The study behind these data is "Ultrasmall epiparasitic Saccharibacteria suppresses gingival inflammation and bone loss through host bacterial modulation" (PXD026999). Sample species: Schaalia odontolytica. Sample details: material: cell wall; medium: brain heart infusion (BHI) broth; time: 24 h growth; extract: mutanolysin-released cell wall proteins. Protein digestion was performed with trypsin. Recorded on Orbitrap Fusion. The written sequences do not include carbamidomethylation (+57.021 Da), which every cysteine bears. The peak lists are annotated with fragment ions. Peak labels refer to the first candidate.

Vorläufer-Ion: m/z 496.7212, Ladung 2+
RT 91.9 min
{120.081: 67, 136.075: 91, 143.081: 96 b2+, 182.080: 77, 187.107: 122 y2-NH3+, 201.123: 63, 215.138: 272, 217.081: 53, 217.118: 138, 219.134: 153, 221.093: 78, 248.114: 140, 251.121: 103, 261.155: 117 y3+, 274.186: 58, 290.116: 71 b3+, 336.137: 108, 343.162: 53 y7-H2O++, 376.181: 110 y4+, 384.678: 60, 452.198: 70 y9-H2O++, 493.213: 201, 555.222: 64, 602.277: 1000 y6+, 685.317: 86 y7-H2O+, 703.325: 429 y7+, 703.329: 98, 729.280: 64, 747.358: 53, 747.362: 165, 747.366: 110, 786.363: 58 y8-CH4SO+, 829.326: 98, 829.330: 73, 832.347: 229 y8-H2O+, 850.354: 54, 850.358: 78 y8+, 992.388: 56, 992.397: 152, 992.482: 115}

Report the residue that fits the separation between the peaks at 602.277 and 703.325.
Peak-to-peak difference 101.048; matches threonine (T), residue mass 101.048.

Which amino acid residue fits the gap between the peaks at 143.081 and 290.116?
A gap of 147.035 fits methionine (M) with oxidation, residue mass 147.035.

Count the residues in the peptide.
Number of residues: 10.

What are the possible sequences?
{"AAM(ox)TPEDGGK": "99%"}

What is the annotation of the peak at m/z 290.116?
m/z 290.116 is due to b3+, that is, the first 3 residues (AAM), charge 1+.

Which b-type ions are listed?
b2 and b3.

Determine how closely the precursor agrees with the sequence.
From the calculated m/z, 496.7213, an error of -0.2 ppm follows.